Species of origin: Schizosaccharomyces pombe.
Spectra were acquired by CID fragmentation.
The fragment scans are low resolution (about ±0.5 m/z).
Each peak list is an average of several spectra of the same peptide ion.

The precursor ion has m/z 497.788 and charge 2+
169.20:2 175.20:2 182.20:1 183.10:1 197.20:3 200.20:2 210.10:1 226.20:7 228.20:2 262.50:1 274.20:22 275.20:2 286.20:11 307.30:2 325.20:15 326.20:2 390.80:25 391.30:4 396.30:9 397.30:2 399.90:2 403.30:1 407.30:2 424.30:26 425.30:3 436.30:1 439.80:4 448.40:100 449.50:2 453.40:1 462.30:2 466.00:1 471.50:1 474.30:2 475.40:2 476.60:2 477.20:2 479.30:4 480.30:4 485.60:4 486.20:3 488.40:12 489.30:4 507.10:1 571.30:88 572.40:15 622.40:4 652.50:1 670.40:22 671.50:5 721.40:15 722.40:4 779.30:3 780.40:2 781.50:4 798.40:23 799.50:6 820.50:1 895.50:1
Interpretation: VPQVPAEVR
Conf.: 99%
Mods: none; Formula: C44H75N13O13; Calculated mass: 993.5607 Da; Share of listed intensity explained: 81%; Bond coverage: 7 of 8; Species: Schizosaccharomyces pombe; Stretches of unproven order: A6-E7
Explained peaks: y2 = 274.20 | y4 = 474.30 | y5 = 571.30 | y5^2 = 286.20 | y6 = 670.40 | y7 = 798.40 | y7^2 = 399.90 | y8^2 = 448.40 | b2 = 197.20 | b3 = 325.20 | b4 = 424.30 | b7 = 721.40 | b8 = 820.50 | y7-NH3 = 781.50 | y7-H2O^2 = 390.80 | a4 = 396.30 | b4 13C = 425.30 | y5 13C = 572.40 | y6 13C = 671.50 | b7 13C = 722.40 | y7 13C = 799.50